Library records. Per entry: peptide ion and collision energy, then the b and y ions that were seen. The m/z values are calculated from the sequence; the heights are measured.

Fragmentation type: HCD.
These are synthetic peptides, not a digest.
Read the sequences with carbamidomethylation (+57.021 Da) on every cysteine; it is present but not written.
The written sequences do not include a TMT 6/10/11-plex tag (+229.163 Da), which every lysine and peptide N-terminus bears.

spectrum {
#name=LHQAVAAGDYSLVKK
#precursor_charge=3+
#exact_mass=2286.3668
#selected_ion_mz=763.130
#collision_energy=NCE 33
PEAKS
1092.600[22] b9
973.067[33] y14²⁺
956.556[15] b14²⁺
920.552[12] b7
904.538[28] y13²⁺
849.514[12] b6
840.508[39] y12²⁺
832.602[15] y3
804.990[20] y11²⁺
778.477[30] b5
755.456[43] y10²⁺
733.534[30] y2
719.937[16] y9²⁺
684.419[18] y8²⁺
679.409[23] b4
628.335[9] b10²⁺
608.372[25] b3
598.394[100] y6²⁺
546.804[18] b9²⁺
516.863[11] y5²⁺
480.313[33] b2
473.347[16] y4²⁺
460.779[7] b7²⁺
425.261[16] b6²⁺
416.805[10] y3²⁺
389.742[10] b5²⁺
376.276[68] y1
367.270[13] y2²⁺
343.254[60] b1
340.208[22] b4²⁺
}

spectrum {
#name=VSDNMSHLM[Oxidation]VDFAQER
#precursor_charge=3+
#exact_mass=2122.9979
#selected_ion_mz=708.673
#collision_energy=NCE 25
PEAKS
1124.541[29] y9
1011.456[53] y8
1000.472[12] b7
975.450[12] b15²⁺
910.929[6] b14²⁺
864.421[47] y7
863.413[59] b6
846.900[12] b13²⁺
811.381[6] b12²⁺
797.361[24] y13²⁺
776.381[18] b5
765.353[41] y6
737.847[41] b11²⁺
680.334[29] b10²⁺
674.819[12] y11²⁺
650.326[35] y5
645.341[18] b4
631.303[59] y10²⁺
630.799[59] b9²⁺
557.282[65] b8²⁺
531.298[24] b3
503.257[12] y4
500.740[100] b7²⁺
432.220[12] y3
175.119[24] y1
}

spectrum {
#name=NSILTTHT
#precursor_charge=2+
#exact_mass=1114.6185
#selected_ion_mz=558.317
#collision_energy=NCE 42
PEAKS
859.509[9] b6
758.461[40] b5
657.413[76] b4
544.329[100] b3
459.220[1] y4
431.245[72] b2
358.172[4] y3
344.213[17] b1
257.124[25] y2
120.066[1] y1
}

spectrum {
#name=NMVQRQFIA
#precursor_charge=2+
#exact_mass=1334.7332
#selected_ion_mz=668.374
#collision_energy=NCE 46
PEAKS
992.535[5] y8
861.494[6] y7
858.482[13] b5
762.426[7] y6
702.381[41] b4
634.367[7] y5
574.322[94] b3
493.774[8] b6²⁺
475.254[100] b2
429.745[32] b5²⁺
344.213[72] b1
203.139[6] y2
}

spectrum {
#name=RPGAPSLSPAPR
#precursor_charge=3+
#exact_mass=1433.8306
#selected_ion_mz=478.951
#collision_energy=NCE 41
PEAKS
1049.574[18] y11
995.584[12] b8
952.521[4] y10
908.552[4] b7
895.500[3] y9
824.462[32] y8
795.467[16] b6
727.410[43] y7
708.435[1] b5
640.378[40] y6
630.867[3] b11²⁺
611.383[12] b4
582.340[16] b10²⁺
546.822[14] b9²⁺
540.346[7] b3
527.294[68] y5
525.291[3] y11²⁺
498.295[78] b8²⁺
454.779[35] b7²⁺
440.262[100] y4
412.735[5] y8²⁺
398.237[47] b6²⁺
386.271[15] b1
354.721[12] b5²⁺
343.209[19] y3
306.195[11] b4²⁺
272.172[36] y2
270.676[16] b3²⁺
264.150[2] y5²⁺
220.634[23] y4²⁺
193.639[11] b1²⁺
175.119[45] y1
172.108[2] y3²⁺
}

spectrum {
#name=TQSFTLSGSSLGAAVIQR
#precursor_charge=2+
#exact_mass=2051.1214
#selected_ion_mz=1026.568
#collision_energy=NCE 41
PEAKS
1359.759[14] y14
1258.711[12] y13
1225.626[13] b10
1145.627[40] y12
1058.595[28] y11
1051.562[15] b8
1001.574[13] y10
994.541[23] b7
914.542[15] y9
907.509[35] b6
827.510[13] y8
794.425[91] b5
714.426[16] y7
693.377[68] b4
657.404[12] y6
586.367[14] y5
546.308[81] b3
459.276[87] b2
416.262[21] y3
331.218[100] b1
303.178[30] y2
175.119[95] y1
}

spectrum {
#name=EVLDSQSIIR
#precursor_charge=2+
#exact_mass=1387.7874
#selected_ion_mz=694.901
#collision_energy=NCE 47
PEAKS
1030.589[2] y9
988.515[3] b7
931.521[3] y8
901.483[7] b6
818.437[3] y7
773.424[12] b5
703.410[37] y6
571.365[26] b3
488.319[6] y4
458.281[55] b2
401.287[7] y3
359.213[95] b1
288.203[13] y2
175.119[100] y1
}

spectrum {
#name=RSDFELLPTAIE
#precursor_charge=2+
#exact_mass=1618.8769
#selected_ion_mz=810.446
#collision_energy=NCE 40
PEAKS
1288.710[7] b9
1090.609[46] b7
977.525[78] b6
864.441[95] b5
735.399[11] b4
644.859[13] b9²⁺
594.335[16] b8²⁺
588.330[44] b3
545.808[85] b7²⁺
530.282[5] y5
489.266[100] b6²⁺
433.229[67] y4
386.271[9] b1
261.145[20] y2
148.060[18] y1
}

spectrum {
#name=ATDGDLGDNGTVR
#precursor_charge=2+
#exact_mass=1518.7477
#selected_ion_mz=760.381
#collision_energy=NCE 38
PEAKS
1246.575[4] b11
1219.555[12] y12
1145.527[4] b10
1118.507[5] y11
1088.506[4] b9
1003.480[36] y10
974.463[30] b8
946.459[3] y9
859.436[9] b7
831.432[53] y8
802.414[15] b6
718.348[6] y7
689.330[68] b5
661.326[3] y6
574.303[5] b4
546.299[100] y5
517.282[55] b3
432.257[10] y4
402.255[11] b2
375.235[3] y3
301.207[30] b1
274.187[7] y2
175.119[46] y1
}

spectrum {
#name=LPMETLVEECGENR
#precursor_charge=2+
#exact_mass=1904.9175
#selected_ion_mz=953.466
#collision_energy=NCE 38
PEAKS
1563.678[40] y13
1466.625[4] y12
1335.584[4] y11
1206.542[13] y10
1142.633[5] b8
1105.494[5] y9
1013.590[5] b7
992.410[10] y8
914.522[14] b6
893.342[11] y7
801.438[13] b5
764.299[20] y6
700.390[9] b4
635.257[18] y5
571.348[3] b3
475.226[9] y4
440.307[4] b2
343.254[100] b1
289.162[22] y2
175.119[24] y1
}

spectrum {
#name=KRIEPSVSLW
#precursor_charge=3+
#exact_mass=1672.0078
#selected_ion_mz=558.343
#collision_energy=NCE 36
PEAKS
1355.841[3] b8
1169.741[1] b6
985.656[1] b4
734.966[15] b9²⁺
678.424[100] b8²⁺
634.908[25] b7²⁺
585.374[27] b6²⁺
541.858[2] b5²⁺
493.332[17] b4²⁺
428.810[1] b3²⁺
372.268[2] b2²⁺
318.181[6] y2
205.097[28] y1
}

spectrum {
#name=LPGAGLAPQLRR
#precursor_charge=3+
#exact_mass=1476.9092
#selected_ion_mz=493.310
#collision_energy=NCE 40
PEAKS
1135.669[2] y11
1038.617[4] y10
981.595[2] y9
910.558[3] y8
853.537[1] y7
809.508[7] b7
740.453[8] y6
738.471[20] b6
669.415[23] y5
625.387[100] b5
572.363[3] y4
568.338[70] y11²⁺
519.812[7] y10²⁺
497.328[29] b3
491.301[4] y9²⁺
455.783[3] y8²⁺
444.304[3] y3
427.272[8] y7²⁺
370.730[10] y6²⁺
343.254[60] b1
335.211[29] y5²⁺
331.220[2] y2
222.656[1] y3²⁺
175.119[43] y1
}